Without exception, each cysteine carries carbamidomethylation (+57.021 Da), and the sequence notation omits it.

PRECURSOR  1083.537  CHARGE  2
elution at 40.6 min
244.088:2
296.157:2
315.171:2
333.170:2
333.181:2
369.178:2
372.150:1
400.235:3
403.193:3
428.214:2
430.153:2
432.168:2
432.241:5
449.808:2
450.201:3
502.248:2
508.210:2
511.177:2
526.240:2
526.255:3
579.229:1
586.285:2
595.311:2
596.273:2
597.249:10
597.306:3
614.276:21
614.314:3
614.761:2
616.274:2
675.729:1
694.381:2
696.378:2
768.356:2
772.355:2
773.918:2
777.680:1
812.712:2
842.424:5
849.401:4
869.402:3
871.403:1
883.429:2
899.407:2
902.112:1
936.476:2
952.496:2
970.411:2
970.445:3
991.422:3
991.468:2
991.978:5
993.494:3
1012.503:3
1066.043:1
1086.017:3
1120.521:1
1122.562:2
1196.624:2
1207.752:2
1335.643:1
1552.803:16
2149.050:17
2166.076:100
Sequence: LAENGEPGTTIAGNFVYVDAK 99%
PTMs: none; Formula: C96H148N24O33; Matched intensity: 63%; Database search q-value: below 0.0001; Species: Caulobacter vibrioides; Stretches of unproven order: L1-A2, E3-N4, G5-E6, P7-G8, I11-A12, G13-F15, D19-K21
Fragment matches: b3-18 296.157, y3-18 315.171, y3 333.181, int(AENG) 372.150, b4 428.214, y4 432.241, a6 586.285, y5 595.311, b6-18 596.273, b6-17 597.249, b6 614.276, y6 694.381, b8 768.356, b9 869.402, b10 970.445, y19(2+) 991.468, y9 1012.503, y11 1196.624, y15 1552.803, p 2166.076

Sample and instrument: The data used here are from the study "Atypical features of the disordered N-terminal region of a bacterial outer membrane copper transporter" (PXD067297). The sample analysed here came from Caulobacter vibrioides NA1000. Sample details: strain: NA1000; medium: PYE. The digestion used trypsin. Measurements were performed with timsTOF Pro as the instrument.